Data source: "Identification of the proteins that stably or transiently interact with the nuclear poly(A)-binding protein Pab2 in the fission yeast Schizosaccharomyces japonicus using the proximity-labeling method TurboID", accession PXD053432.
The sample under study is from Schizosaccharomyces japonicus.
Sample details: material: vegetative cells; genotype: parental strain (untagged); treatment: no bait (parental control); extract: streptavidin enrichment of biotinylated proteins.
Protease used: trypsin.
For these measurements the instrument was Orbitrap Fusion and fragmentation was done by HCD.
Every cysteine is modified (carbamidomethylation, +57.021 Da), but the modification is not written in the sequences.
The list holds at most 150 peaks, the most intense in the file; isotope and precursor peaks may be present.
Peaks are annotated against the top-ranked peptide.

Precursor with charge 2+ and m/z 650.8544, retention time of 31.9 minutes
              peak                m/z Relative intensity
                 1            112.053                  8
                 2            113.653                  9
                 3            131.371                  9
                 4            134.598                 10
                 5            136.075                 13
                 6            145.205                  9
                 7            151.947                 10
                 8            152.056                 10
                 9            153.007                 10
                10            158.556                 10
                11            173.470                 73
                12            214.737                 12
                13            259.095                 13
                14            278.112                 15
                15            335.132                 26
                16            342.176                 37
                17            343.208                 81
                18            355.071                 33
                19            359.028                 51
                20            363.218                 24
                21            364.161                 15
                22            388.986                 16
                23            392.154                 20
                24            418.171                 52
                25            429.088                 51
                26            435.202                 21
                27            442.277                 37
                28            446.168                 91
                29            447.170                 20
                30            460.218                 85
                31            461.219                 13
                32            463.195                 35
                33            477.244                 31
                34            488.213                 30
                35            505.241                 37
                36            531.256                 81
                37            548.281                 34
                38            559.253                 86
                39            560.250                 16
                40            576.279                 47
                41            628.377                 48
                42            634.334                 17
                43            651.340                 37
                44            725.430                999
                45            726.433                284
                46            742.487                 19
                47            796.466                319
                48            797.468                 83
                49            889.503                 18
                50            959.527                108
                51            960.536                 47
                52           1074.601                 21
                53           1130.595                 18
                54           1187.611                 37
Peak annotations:
ion	m/z
y3 +PAR	343.208
y4 +V	442.277
y6 +SV	628.377
y7 +P	725.430
y7^2+	363.218
y8 +A	796.466
y9 +Y	959.527
y11 +GN	1130.595
y12 +G	1187.611
b4	342.176
b5 +Y	505.241
b6 +A	576.279
b5-NH3	488.213
b6-NH3	559.253
a5	477.244
a6	548.281
internal-NY	278.112
internal-GNY	335.132
internal-GGNY	392.154
imm. Y	136.075
y7 iso1	726.433
y8 iso1	797.468
y9 iso1	960.536
Matches:
#1 LGGNYAPSVVPAR | 99%
Share of listed intensity explained: 74%; Backbone bonds with an ion: 8 of 12; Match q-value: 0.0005; Measured neutral mass: 1299.694 Da; Order not fixed by the main ion series: G3-N4, S8-V9, P11-R13